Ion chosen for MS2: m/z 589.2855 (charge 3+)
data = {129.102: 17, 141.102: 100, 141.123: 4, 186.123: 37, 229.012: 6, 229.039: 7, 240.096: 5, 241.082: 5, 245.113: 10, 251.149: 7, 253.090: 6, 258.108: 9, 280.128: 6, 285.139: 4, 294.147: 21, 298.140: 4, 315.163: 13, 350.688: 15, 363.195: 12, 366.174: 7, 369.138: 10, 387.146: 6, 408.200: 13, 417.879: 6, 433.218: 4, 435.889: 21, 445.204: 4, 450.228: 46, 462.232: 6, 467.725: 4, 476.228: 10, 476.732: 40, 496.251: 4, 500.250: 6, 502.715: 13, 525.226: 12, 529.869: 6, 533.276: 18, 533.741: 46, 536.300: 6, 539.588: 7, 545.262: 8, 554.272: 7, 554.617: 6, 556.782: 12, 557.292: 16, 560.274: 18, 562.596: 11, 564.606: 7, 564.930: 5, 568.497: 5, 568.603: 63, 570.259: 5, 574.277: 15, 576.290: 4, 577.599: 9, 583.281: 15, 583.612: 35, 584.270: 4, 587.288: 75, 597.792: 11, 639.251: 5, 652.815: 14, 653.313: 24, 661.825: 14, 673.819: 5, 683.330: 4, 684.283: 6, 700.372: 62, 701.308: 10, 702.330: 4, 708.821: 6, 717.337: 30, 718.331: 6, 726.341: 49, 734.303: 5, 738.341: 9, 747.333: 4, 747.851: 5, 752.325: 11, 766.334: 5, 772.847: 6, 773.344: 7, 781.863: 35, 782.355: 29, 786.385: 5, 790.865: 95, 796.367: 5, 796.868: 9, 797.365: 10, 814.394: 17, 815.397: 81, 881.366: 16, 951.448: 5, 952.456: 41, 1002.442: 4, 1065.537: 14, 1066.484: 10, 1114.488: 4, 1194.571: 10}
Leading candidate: K[Carbamidomethyl]EEQELHDIHSTRS (leaning, 75%); or [Carbamidomethyl]-KEEQELHDIHSTRS (doubtful, 15%)
The peaks do not settle the modification site.
Protein: Neuronal membrane glycoprotein M6-a (GPM6A, P51674); Location: 257-270; Measured neutral mass: 1764.835 Da
Matched peaks (top candidate): 240.096 = internal-EQ-18, 251.149 = internal-LH, 253.090 = internal-HD, 258.108 = internal-EQ, 285.139 = y5-18^2, 294.147 = y5^2, 298.140 = b2-17, 315.163 = b2, 350.688 = y6^2, 363.195 = y3, 366.174 = internal-LHD, 369.138 = internal-EEQ-18, 387.146 = internal-EEQ, 408.200 = y7^2, 450.228 = y4, 476.228 = b7^2, 476.732 = y8^2, 525.226 = b8-17^2, 533.276 = y9^2, 533.741 = b8^2, 570.259 = y5-17, 583.281 = prec-18^3, 583.612 = prec-17^3, 587.288 = y5, 597.792 = y10^2, 652.815 = y11-18^2, 653.313 = y11-17^2, 661.825 = y11^2, 684.283 = b5-17, 700.372 = y6, 701.308 = b5, 702.330 = b11^2, 717.337 = y12-18^2, 726.341 = y12^2, 781.863 = y13-18^2, 782.355 = y13-17^2, 790.865 = y13^2, 797.365 = b6-17, 814.394 = b6, 815.397 = y7, 951.448 = b7, 952.456 = y8, 1065.537 = y9, 1066.484 = b8, 1194.571 = y10

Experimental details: The sample under study is from Homo sapiens. 1% sarkosyl extraction of frontal cortex, 100,000g pellet, trypsin or Lys-N digestion, stable isotope labelled standards, label-free LC-MS/MS on Orbitrap. The sample: material: frontal cortex; clinical group: Alzheimer's disease. The peptides come from proteins digested with Lys-N. The mass spectrometer used was Orbitrap Eclipse, with HCD as the fragmentation method.